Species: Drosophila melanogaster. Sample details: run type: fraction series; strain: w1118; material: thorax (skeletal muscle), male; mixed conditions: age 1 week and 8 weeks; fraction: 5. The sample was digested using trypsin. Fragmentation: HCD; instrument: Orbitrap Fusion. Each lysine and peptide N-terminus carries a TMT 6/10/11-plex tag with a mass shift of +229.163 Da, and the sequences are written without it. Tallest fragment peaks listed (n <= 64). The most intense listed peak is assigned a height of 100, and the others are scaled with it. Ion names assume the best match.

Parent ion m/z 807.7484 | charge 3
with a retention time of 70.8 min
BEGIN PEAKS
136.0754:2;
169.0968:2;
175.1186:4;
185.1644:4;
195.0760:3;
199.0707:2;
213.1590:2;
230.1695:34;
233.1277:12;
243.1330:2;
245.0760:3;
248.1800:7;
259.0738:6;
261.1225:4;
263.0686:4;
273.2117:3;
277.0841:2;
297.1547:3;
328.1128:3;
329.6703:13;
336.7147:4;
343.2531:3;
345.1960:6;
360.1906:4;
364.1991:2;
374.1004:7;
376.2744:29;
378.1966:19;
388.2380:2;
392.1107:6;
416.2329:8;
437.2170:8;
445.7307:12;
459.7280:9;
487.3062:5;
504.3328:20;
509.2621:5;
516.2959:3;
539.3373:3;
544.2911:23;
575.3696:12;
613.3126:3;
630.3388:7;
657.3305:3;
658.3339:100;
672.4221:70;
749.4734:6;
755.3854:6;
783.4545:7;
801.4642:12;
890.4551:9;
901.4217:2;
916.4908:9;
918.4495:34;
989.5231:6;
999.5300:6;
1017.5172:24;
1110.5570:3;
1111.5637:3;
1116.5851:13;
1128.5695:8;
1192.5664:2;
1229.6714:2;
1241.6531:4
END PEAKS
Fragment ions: 136.0754: imm(Y), 169.0968: int(PA), 185.1644: int(VI-CO), 213.1590: int(VI), 230.1695: whole tag, 233.1277: int(PY-CO), 243.1330: int(IE), 245.0760: int(DE), 259.0738: int(EM[Oxidation]-H2O), 261.1225: int(PY), 263.0686: int(M[Oxidation]D), 277.0841: int(EM[Oxidation]), 297.1547: int(PAQ), 336.7147: y4++, 345.1960: b1+, 360.1906: int(PYV), 374.1004: int(EM[Oxidation]D-H2O), 376.2744: y1+, 388.2380: a2+, 392.1107: int(EM[Oxidation]D), 416.2329: b2+, 487.3062: y2-NH3+, 504.3328: y2+, 516.2959: a3+, 544.2911: b3+, 575.3696: y3+, 630.3388: a4+, 658.3339: b4+, 672.4221: y4+, 755.3854: b5+, 783.4545: y5-H2O+, 801.4642: y5+, 890.4551: a6+, 901.4217: b6-NH3+, 916.4908: y6+, 918.4495: b6+, 989.5231: a7+, 999.5300: y7-CH4SO+, 1017.5172: b7+, 1116.5851: b8+, 1128.5695: y8-CH4SO+, 1192.5664: y8+, 1229.6714: b9+, 1241.6531: y9-CH4SO+
Best candidate: DAQNPYVVIEM[Oxidation]DEPAQK
Match confidence: 99%
Calculated mass: 2420.2299 Da